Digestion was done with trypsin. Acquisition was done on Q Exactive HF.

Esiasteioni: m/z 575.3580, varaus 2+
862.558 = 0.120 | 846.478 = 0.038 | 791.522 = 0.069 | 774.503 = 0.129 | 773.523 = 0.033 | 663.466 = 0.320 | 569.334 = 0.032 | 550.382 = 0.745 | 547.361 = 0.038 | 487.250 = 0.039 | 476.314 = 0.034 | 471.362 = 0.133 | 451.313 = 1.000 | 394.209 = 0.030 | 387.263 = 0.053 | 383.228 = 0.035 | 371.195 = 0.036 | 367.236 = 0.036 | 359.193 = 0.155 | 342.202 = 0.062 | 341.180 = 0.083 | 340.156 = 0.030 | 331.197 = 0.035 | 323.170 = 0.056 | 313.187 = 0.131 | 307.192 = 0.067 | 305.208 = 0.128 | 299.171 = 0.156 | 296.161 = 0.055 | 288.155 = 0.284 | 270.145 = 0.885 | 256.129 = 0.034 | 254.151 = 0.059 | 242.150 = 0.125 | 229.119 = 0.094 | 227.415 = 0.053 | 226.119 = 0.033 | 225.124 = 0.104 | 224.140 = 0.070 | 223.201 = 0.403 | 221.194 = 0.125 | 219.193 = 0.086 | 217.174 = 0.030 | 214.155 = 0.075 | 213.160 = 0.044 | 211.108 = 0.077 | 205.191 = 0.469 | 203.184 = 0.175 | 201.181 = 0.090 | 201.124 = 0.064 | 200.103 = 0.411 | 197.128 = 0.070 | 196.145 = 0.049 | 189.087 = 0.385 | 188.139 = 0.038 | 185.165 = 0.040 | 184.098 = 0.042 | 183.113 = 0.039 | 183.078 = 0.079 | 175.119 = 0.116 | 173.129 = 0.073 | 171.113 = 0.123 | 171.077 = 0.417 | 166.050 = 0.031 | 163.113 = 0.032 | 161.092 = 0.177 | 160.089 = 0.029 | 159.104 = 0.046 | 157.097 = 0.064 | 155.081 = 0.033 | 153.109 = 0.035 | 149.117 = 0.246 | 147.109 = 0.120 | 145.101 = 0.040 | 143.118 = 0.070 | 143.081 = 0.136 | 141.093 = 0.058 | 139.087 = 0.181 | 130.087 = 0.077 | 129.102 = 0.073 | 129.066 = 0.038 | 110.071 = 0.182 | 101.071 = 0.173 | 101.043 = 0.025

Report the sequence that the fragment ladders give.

Taking the precursor at m/z 575.3580 with its charge of 2+, we get a neutral mass of 1148.701 Da.

y series (read from the C-terminus; start 19.018, water plus a proton):
y1 451.313: +432.295 = K(+304.21)
y2 550.382: +99.069 = V
y3 663.466: +113.084 = L/I
y4 791.522: +128.056 = Q
y5 862.558: +71.036 = A
MH+ minus the last y ion: 287.15 = maybe M + R; order not shown

The b ions, taken from the N-terminus, build up from a proton (1.007):
b2 189.087: +188.080 = maybe G + M, or S + T; order not shown
b3 288.155: +99.068 = V
b4 359.193: +71.038 = A
b5 487.250: +128.057 = Q
Delta mass, final b ion to full peptide (MH+ minus water): 644.45 = a stretch of undetermined residues

Partial sequence: (188.080 Da)VAQLVK[iTRAQ8plex]. I and L are not distinguished.

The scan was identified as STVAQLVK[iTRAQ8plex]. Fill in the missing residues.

188.080 Da is ST, whose residues add up to 188.080.
Peptide mass: 1148.707 Da (calculated).

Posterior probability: 99%
Peak annotations: imm(Q) 101.071 | int. VA-CO 143.118 | a2 161.092 | b2-H2O 171.077 | int. VA 171.113 | int. LV-CO 185.165 | b2 189.087 | int. AQ 200.103 | int. LV 213.160 | int. QL-CO 214.155 | int. QL 242.150 | b3-H2O 270.145 | b3 288.155 | int. VAQ 299.171 | tag ion 305.208 | int. AQL 313.187 | a4 331.197 | b4-H2O 341.180 | b4 359.193 | y1 451.313 | b5 487.250 | y2 550.382 | y3 663.466 | y4-NH3 774.503 | y4 791.522 | y5 862.558